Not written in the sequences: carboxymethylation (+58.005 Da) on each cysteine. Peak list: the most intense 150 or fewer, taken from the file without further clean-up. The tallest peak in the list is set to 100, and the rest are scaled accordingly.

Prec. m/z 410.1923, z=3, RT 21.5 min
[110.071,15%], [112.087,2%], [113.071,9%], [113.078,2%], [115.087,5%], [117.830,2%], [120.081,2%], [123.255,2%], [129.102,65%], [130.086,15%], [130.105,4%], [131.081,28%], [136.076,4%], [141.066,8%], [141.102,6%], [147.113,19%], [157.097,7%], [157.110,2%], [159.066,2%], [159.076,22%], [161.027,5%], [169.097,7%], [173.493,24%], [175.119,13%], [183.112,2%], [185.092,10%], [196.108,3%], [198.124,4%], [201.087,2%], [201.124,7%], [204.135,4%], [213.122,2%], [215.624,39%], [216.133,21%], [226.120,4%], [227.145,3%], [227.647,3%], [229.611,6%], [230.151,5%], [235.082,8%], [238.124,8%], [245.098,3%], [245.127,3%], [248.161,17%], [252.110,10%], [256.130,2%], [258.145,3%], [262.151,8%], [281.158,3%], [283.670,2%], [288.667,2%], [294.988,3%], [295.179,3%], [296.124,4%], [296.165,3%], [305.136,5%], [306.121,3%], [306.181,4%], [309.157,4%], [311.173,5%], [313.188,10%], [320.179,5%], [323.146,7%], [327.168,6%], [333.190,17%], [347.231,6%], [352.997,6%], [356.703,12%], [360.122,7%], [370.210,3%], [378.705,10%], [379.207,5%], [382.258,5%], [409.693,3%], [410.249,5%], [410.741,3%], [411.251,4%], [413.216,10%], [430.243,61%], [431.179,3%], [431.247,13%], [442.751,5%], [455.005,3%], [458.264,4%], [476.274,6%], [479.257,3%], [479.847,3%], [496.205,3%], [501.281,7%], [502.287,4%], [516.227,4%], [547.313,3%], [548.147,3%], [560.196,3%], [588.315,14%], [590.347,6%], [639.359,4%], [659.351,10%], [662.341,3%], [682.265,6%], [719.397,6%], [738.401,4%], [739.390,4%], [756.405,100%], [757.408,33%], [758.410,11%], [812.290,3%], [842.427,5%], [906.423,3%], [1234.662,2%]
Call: ANHPM(ox)DAEVTK
Reliability: fairly confident, 90%
Elemental formula: C50H81N15O19S; Monoisotopic mass: 1227.5554 Da; Precursor error: -0.3 ppm; Explained intensity: 20%; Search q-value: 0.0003; Protein match: AP-2 complex subunit alpha-1 (AP2A1, O95782); Residues whose order the peaks leave open: A1-H3, P4-M5
Fragment ions:
110.07  immonium H
129.10  y1-H2O
130.09  y1-NH3
130.11  y1-H2O M+1
147.11  y1
230.15  y2-H2O
248.16  y2
305.14  b3-H2O
306.12  b3-NH3
323.15  b3
347.23  y3
458.26  y4-H2O
476.27  y4
547.31  y5
662.34  y6
682.27  b6
842.43  y8-CH4SO
906.42  y8
Further peaks fit a co-eluting peptide: ASPSKPASAPASR (3+, m/z 409.55): b2 159.08, y1 175.12, b3 256.13, y2 262.15, y3 333.19, y4 430.24, y5 501.28, y6 588.32, y7 659.35, y8 756.41

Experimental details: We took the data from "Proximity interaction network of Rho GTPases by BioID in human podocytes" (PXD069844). Taxon: Homo sapiens. Conditions of this sample: material: immortalized podocytes, streptavidin pulldown; treatment: BioID bait Cdc42; genotype: wild type. Digested with trypsin. MS used: Orbitrap Fusion.